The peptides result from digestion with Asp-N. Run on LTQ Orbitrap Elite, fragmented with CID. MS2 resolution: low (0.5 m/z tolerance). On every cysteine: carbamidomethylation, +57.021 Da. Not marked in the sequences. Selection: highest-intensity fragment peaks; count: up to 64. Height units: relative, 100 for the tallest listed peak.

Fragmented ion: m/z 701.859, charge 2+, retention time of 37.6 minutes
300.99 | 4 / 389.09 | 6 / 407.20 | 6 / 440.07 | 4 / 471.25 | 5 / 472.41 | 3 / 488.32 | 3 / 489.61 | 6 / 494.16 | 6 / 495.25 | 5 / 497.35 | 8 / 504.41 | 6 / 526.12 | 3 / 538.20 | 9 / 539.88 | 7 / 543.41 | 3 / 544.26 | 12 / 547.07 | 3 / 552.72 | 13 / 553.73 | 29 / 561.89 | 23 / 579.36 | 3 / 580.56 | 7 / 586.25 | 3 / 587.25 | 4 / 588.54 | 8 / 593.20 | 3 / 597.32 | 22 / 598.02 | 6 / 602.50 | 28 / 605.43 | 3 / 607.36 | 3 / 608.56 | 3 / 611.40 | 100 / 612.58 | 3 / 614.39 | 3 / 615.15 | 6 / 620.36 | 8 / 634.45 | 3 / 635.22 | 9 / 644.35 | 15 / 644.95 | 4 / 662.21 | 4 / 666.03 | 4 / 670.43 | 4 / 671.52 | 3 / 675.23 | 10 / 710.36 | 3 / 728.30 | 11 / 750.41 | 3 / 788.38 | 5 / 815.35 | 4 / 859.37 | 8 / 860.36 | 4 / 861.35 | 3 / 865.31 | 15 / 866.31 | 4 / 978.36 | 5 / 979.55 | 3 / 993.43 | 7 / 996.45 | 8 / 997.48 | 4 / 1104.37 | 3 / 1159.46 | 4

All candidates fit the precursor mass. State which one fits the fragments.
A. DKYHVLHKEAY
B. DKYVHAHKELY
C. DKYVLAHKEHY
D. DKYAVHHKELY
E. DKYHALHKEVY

DKYHALHKEVY, option E.

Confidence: 0.99
Labelled peaks: y4 (538.20), y5 (675.23), y6 (788.38), y7 (859.37), y8 (996.45), y9 (1159.46), y10²⁺ (644.35), b3 (407.20), b4 (544.26), b5 (615.15), b6 (728.30), b7 (865.31), b8 (993.43), b8²⁺ (497.35), b9²⁺ (561.89), b10²⁺ (611.40), y8-H2O (978.36), y10-H2O²⁺ (635.22), b3-H2O (389.09), b4-H2O (526.12), b5-H2O (597.32), b6-H2O (710.36), a5 (587.25), y7 M+1 (860.36), b7 M+1 (866.31), y8-H2O M+1 (979.55), y8 M+1 (997.48)